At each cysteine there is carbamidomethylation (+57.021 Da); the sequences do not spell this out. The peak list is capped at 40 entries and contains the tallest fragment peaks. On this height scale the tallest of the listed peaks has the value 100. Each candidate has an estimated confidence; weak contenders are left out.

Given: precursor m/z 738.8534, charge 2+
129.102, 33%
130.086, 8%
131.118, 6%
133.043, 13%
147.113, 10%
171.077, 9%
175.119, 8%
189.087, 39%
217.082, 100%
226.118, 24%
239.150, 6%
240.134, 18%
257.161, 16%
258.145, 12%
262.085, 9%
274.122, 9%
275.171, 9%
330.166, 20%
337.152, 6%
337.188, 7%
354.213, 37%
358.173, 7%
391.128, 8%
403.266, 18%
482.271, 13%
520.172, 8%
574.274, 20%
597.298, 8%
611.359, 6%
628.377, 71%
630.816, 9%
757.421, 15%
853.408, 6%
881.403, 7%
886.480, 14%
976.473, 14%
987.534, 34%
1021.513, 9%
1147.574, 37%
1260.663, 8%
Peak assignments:
147.113	y1 +K
275.171	y2 +Q
403.266	y3 +K
628.377	y5 +PQ
757.421	y6 +E
574.274	y9++ +CTE
630.816	y10++ +I
217.082	b2 +SE
330.166	b3 +I
129.102	y1-H2O
130.086	y1-NH3
257.161	y2-H2O
258.145	y2-NH3
189.087	a2
226.118	int PQ
262.085	int CT
274.122	int IC
354.213	int PQK
391.128	int CTE
482.271	int PQKQ
520.172	int CTEE
133.043	imm C(cam)
Putative IDs:
* SEICTEEPQKQK 0.99
Calculated mass: 1475.6926 Da
Error: -0.2 ppm
Matched intensity: 70%
Source protein: Biorientation of chromosomes in cell division protein 1-like 1 (BOD1L1, Q8NFC6)
Order not shown by the fragments: S1-E2, C4-E6, P8-Q9

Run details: The specimen is from Homo sapiens. Recorded for this sample: clinical group: histologically normal; time: fetal; material: gut; extract: basic reversed-phase peptide fractionation; method: basic reversed-phase fractionation, LTQ Orbitrap Elite; fraction: 03. Protein cleavage by trypsin. These are HCD spectra.